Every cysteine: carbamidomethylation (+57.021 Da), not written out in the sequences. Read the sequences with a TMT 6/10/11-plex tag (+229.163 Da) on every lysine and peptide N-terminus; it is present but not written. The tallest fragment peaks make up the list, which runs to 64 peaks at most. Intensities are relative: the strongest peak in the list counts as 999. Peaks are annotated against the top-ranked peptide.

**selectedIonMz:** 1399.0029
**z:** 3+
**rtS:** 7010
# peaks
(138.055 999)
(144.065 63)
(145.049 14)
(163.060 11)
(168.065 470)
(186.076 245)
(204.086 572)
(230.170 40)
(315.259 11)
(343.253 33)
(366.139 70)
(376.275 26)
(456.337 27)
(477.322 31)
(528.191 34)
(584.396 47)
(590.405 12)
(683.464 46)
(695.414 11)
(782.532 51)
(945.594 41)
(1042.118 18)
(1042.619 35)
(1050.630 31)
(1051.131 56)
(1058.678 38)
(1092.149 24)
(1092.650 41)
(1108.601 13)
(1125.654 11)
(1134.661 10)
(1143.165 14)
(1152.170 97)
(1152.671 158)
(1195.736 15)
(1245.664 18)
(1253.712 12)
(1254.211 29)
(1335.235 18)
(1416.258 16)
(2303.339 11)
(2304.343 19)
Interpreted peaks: 376.275 y1, 477.322 y2, 590.405 y3, 343.253 b1, 456.337 b2, 584.396 b3, 683.464 b4, 782.532 b5, 945.594 b6, 1058.678 b7, 1195.736 b8, 315.259 a1, 138.055 HexNAc fragment oxonium, 144.065 HexNAc fragment oxonium, 168.065 HexNAc-2H2O oxonium, 186.076 HexNAc-H2O oxonium, 204.086 HexNAc oxonium, 366.139 HexHexNAc oxonium, 528.191 Hex2HexNAc oxonium, 1050.630 Y0^2+, 1152.170 Y1^2+, 1253.712 Y2^2+, 2303.339 Y1, 230.170 intact tag, 1051.131 Y0^2+ isotope, 1152.671 Y1^2+ isotope, 1254.211 Y2^2+ isotope, 2304.343 Y1 isotope
Best match: LLQVVYLHSNNITK, glycosylated (about 2093 Da of glycan, composition uncertain), taking the precursor as the M+2 isotope peak - 90%
Precursor neutral mass: 4193.987 Da

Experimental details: The biological material was derived from Mus musculus. Recorded for this sample: material: primary lung fibroblasts; tmt channels: control, hypoosmotic, hyperosmotic, low temperature, high temperature (duplicates) mixed in one run. Proteolytic enzyme: trypsin. Instrument: Q Exactive, HCD.